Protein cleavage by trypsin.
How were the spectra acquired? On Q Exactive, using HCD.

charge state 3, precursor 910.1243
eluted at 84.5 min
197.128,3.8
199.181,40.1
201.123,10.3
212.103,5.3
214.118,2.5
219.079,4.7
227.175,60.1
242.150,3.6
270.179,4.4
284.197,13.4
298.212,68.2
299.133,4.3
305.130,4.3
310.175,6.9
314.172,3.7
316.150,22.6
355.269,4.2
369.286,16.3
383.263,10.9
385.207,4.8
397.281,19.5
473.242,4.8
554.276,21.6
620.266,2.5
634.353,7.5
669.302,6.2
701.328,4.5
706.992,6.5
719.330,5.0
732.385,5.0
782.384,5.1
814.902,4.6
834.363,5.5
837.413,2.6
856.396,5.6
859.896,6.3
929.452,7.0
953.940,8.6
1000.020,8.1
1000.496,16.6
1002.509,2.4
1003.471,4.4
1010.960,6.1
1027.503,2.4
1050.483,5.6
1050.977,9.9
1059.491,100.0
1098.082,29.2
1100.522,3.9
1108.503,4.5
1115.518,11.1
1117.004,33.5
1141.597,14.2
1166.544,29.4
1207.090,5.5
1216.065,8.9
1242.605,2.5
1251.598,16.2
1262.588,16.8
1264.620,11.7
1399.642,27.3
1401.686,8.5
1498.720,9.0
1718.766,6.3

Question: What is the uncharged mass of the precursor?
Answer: By the relation M = (m/z − 1.00728) × 3, M is 2727.351 Da.

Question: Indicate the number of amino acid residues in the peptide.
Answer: Residues: 24.

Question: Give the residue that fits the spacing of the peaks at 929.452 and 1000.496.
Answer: Between the peaks lies a gap of 71.044, matching alanine (A), for which the residue mass is 71.037.

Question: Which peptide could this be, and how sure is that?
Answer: ILAVVDPNSTGYVHFDAFLDFMTR
Certainty: firm, 99%

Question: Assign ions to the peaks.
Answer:
m/z 199.181: a2
m/z 212.103: int. PN
m/z 227.175: b2
m/z 270.179: int. AVV
m/z 284.197: int. LAV
m/z 298.212: b3
m/z 299.133: int. PNS
m/z 314.172: int. VVD
m/z 369.286: a4
m/z 383.263: int. LAVV
m/z 385.207: int. AVVD
m/z 397.281: b4
m/z 554.276: y4
m/z 620.266: int. PNSTGY
m/z 669.302: y5
m/z 782.384: y6
m/z 859.896: y14²⁺
m/z 929.452: y7
m/z 953.940: y16²⁺
m/z 1000.496: y8
m/z 1010.960: y17²⁺
m/z 1050.483: y18-H2O²⁺
m/z 1050.977: y18-NH3²⁺
m/z 1059.491: y18²⁺
m/z 1108.503: y19-NH3²⁺
m/z 1115.518: y9
m/z 1117.004: y19²⁺
m/z 1166.544: y20²⁺
m/z 1216.065: y21²⁺
m/z 1242.605: y22-H2O²⁺
m/z 1251.598: y22²⁺
m/z 1262.588: y10
m/z 1399.642: y11
m/z 1498.720: y12

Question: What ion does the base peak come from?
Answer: m/z 1059.491 is labelled y18²⁺, which refers to the last 18 residues (PNSTGYVHFDAFLDFMTR), charge 2+.

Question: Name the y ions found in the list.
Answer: y4, y5, y6, y7, y8, y9, y10, y11, y12, y14, y16, y17, y18, y19, y20, y21 and y22.

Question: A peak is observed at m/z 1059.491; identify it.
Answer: That's y18²⁺ at m/z 1059.491, in other words the last 18 residues (PNSTGYVHFDAFLDFMTR), charge 2+.